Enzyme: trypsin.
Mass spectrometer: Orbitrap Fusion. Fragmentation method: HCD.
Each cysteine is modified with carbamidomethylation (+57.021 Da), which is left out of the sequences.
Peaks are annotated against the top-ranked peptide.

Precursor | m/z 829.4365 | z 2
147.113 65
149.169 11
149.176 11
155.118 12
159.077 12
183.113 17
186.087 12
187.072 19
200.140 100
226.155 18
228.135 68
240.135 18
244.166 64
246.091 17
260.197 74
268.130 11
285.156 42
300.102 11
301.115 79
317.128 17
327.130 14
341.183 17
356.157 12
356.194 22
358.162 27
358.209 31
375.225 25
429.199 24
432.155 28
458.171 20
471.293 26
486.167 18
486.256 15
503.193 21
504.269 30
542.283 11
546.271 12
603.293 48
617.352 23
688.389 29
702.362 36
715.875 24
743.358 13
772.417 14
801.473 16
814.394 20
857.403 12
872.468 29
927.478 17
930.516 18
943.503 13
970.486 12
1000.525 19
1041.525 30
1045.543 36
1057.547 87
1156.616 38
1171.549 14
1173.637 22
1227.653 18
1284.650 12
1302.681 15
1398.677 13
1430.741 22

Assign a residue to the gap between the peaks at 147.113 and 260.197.
Observed difference: 113.084. Matching residue: leucine or isoleucine (L/I). Residue mass: 113.084.

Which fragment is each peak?
147.113 is y1 +K | 260.197 is y2 +L | 375.225 is y3 +D | 504.269 is y4 +E | 617.352 is y5 +I | 688.389 is y6 +A | 801.473 is y7 +L | 930.516 is y8 +E | 1045.543 is y9 +D | 1173.637 is y10 +K | 1302.681 is y11 +E | 1430.741 is y13 +GA | 715.875 is y13++ | 772.417 is y14++ +L | 228.135 is b2 +NL | 285.156 is b3 +G | 356.194 is b4 +A | 857.403 is b8 | 970.486 is b9 +L | 1041.525 is b10 +A | 1398.677 is b13 +IED | 486.256 is y4-H2O | 1156.616 is y10-NH3 | 268.130 is b3-NH3 | 200.140 is a2 | 358.162 is int DEL | 429.199 is int DELA

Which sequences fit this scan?
NLGAEKDELAIEDLK (99%)
Probably co-isolated: DANMAVGGAGIVGGMNPK/2 at m/z 829.90, with 187.072 is b2 | 244.166 is y2 | 301.115 is b3 | 358.209 is y3 | 432.155 is b4 | 503.193 is b5 | 546.271 is y5 | 603.293 is y6 | 702.362 is y7 | 872.468 is y9 | 943.503 is y10 | 1000.525 is y11 | 1057.547 is y12 | 1227.653 is y14